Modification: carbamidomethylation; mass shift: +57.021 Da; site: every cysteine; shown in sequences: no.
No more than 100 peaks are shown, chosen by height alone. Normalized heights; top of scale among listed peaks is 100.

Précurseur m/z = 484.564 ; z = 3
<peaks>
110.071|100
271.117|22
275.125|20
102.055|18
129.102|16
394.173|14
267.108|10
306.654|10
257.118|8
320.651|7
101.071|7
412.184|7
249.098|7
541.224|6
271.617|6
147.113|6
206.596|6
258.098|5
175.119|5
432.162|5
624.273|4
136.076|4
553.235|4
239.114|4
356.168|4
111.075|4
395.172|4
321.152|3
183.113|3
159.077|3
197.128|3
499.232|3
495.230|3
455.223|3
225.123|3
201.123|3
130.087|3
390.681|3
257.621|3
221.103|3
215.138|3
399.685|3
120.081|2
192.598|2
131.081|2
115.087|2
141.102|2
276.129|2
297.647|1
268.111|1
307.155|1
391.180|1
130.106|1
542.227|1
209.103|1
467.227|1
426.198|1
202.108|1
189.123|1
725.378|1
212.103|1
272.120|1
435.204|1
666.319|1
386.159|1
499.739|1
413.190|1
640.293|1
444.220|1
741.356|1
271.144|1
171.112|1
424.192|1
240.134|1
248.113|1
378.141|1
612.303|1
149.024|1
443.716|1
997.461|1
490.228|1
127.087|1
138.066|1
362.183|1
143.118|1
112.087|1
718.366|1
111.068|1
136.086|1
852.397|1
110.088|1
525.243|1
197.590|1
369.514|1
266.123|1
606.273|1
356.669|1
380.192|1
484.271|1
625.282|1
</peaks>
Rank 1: HHHEVASAQHELG
Probability correct: 99%
Formula: C61H90N22O20
Calculated monoisotopic mass: 1450.6702 Da
Backbone bonds with an ion: 9 of 12
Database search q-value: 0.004
Cleavage: one end was not made by the enzyme
Stretches of unproven order: H10-E11, L12-G13
Assigned peaks: 101.07: imm Q, 102.06: imm E, 110.07: imm H, 111.08: imm H 13C, 131.08: int(AS-28), 138.07: b2^2, 159.08: int(AS), 171.11: y2-18, 189.12: y2, 197.59: b3-18^2, 206.60: b3^2, 239.11: int(HE-28), 249.10: int(HE-18), 257.12: b2-18, 266.12: int(QH), 267.11: int(HE), 268.11: int(HE) 13C, 271.12: b4^2, 271.62: b4^2 13C, 272.12: b4^2 13C2, 275.13: b2, 276.13: b2 13C, 320.65: b5^2, 321.15: b5^2 13C, 356.17: b6^2, 356.67: b6^2 13C, 362.18: int(HEL-18), 380.19: int(HEL), 390.68: b7-18^2, 391.18: b7-18^2 13C, 394.17: b3-18, 399.69: b7^2, 412.18: b3, 413.19: b3 13C, 424.19: int(SAQH), 426.20: b8-18^2, 435.20: b8^2, 455.22: y4, 490.23: b9-18^2, 499.23: b9^2, 541.22: b4, 542.23: b4 13C, 612.30: a5, 640.29: b5, 741.36: y7, 997.46: b9

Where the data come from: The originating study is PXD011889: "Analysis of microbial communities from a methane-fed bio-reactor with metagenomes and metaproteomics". Urea lysis with sonication, reduction/alkylation, two-step trypsin digestion, high-pH reverse-phase fractionation pooled into four fractions; nanoLC (EASY-nLC 1000) C18 gradient, NSI, Q Exactive Plus data-dependent MS/MS (top 20). Digestion protease: trypsin. The peptide ions were fragmented by HCD; the mass spectrometer was Q Exactive Plus.